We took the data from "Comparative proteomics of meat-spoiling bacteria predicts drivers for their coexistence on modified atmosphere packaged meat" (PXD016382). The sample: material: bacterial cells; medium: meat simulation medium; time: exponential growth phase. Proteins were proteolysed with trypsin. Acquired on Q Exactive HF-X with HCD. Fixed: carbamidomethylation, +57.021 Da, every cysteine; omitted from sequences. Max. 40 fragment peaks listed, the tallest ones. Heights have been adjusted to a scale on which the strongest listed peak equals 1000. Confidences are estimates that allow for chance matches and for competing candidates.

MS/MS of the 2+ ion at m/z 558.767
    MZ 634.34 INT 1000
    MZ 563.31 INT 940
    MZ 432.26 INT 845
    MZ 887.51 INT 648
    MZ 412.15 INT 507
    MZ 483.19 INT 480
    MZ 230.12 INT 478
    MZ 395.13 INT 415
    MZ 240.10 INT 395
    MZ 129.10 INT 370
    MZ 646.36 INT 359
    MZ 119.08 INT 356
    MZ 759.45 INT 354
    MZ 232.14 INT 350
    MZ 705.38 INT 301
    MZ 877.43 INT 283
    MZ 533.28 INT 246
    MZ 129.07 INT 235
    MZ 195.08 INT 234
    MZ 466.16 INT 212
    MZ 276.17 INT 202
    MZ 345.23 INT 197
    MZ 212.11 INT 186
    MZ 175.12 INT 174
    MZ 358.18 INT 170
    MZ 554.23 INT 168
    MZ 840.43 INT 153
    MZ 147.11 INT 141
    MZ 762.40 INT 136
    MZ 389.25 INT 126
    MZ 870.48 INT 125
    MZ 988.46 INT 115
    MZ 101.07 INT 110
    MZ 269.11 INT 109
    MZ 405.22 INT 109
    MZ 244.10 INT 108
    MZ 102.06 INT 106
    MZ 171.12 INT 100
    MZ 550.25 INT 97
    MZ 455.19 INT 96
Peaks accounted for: y1 +R = 175.12 | y2 +G = 232.14 | y3 +L = 345.23 | y4 +S = 432.26 | y5 +M = 563.31 | y6 +A = 634.34 | y7 +A = 705.38 | y8 +G = 762.40 | b4 = 412.15 | b5 +A = 483.19 | b6 +A = 554.23 | b2-H2O = 240.10 | b4-NH3 = 395.13 | b5-NH3 = 466.16 | a1 = 102.06 | a2 = 230.12 | a5 = 455.19 | internal GA = 129.07 | internal LG = 171.12 | imm. Q = 101.07
ID: EQN[Ammonia-loss]GAAMSLGR, probability 65%; or QEN[Ammonia-loss]GAAMSLGR, probability 10%
Two adjacent residues could be the other way round.
Observed mass: 1115.519 Da